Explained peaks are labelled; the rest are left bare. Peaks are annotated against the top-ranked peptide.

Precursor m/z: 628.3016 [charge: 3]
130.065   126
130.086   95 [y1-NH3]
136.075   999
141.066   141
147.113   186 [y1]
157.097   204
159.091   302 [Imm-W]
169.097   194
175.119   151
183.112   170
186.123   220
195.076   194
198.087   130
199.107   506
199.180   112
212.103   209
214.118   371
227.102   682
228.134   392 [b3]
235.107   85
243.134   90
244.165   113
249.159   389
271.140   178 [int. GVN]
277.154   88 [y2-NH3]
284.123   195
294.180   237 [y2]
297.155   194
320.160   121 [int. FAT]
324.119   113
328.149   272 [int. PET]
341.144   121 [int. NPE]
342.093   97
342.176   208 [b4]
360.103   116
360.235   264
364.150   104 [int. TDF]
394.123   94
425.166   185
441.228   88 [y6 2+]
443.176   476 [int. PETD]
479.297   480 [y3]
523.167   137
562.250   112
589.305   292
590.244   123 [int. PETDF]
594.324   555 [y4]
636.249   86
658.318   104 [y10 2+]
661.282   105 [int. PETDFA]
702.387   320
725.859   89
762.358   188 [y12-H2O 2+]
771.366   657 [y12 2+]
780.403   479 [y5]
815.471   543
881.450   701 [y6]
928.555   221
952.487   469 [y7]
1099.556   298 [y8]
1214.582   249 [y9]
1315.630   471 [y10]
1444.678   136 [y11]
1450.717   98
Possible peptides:
  AGVNPETDFATWDK[+57.0215]FK, probability 0.90
Modifications: carbamidomethylation on K14
Theoretical neutral mass: 1881.8897 Da
Precursor error: -3.6 ppm
Cleavages seen: 13 of 15
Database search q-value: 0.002
Organism: Acetivibrio thermocellus
Measured neutral mass: 1881.883 Da

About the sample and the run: A cellulose-degrading, methane-producing microbial consortium (SEM1b) enriched from a biogas reactor was grown on spruce cellulose and sampled over its life cycle at eight time points in triplicate flasks. Metaproteomics, with metatranscriptomics and metabolomics, was used to estimate absolute protein and RNA levels and protein-to-RNA ratios per population over time. The sample: organism: SEM1b microbial consortium (Ruminiclostridium thermocellum, Coprothermobacter proteolyticus, Methanothermobacter thermautotrophicus and others); material: cells from culture; medium: spruce cellulose medium; time: 18 h. Digestion: trypsin. Precursors were fragmented using HCD; instrument: Q Exactive.